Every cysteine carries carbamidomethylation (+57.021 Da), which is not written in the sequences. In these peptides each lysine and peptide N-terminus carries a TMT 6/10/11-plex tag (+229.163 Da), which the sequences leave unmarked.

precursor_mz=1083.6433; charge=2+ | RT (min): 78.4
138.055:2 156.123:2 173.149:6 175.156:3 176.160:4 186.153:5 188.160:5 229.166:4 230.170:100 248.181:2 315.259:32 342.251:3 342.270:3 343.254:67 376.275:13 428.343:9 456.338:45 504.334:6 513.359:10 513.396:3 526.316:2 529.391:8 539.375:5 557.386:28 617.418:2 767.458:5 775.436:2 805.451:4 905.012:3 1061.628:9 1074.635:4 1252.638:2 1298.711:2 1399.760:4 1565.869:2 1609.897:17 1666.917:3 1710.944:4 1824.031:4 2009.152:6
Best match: LLTPITTLTSEQIQK and a sodium ion in place of a proton (+21.982 Da), position not fixed by the fragments
Conf.: highly likely, 90%
Not ruled out: none in contention
Protein's organism: Homo sapiens | Observed mass: 2165.272 Da
Fragment annotation: cleaved tag 230.170, b1 343.254, b2 456.338, a1 315.259, b3 557.386, y12 1609.897, y1 376.275, a2 428.343, a3 529.391, y2 504.334, b3-18 539.375, y13 1710.944, y14 1824.031, y12^2 805.451, y10 1399.760, precursor-18^2 1074.635, y3 617.418, y9 1298.711

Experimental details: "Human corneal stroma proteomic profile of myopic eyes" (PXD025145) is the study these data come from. The specimen is from Homo sapiens. The sample: run type: fraction series; material: corneal stroma tissue (surgical lenticule); clinical group: myopia; tmt channels: low myopia (3 pools) and high myopia (3 pools); fraction: fraction 14. For digestion, trypsin was used. Instrument and fragmentation method: Q Exactive, HCD.